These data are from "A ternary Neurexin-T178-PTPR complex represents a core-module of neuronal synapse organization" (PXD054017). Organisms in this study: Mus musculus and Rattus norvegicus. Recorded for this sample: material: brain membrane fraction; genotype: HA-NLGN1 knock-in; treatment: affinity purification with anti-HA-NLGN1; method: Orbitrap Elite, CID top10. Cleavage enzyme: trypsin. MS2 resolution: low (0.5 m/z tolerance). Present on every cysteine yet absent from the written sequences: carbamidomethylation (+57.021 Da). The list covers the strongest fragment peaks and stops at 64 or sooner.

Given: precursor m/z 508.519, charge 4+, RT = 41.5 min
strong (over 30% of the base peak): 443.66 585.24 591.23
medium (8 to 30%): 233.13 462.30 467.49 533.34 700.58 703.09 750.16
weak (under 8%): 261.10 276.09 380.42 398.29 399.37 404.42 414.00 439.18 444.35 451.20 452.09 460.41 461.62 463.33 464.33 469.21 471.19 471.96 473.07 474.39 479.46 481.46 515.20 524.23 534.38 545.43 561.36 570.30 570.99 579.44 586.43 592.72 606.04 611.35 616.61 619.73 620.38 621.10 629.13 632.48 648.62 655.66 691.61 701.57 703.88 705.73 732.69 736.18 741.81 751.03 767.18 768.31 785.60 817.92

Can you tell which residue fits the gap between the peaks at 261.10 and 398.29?
Peak-to-peak difference 137.19; matches histidine (H), residue mass 137.06.

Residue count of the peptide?
A total of 16 residues.

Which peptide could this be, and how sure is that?
FIHTKPNRFEEVAWTR
Assignment confidence: very strong, 99%
Not ruled out: none close

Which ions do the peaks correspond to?
233.13 a2; 261.10 b2; 276.09 y2; 398.29 b3; 399.37 b3 isotope; 462.30 y3; 463.33 y3 isotope; 467.49 b11 3+; 533.34 y4; 534.38 y4 isotope; 585.24 y14-H2O 3+; 591.23 y14 3+; 632.48 y5; 700.58 b11 2+; 703.09 y11 2+; 750.16 b12 2+; 767.18 y12 2+; 785.60 b13 2+

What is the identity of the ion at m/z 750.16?
m/z 750.16 is identified as b12 2+, representing the first 12 residues (FIHTKPNRFEEV), charge 2+.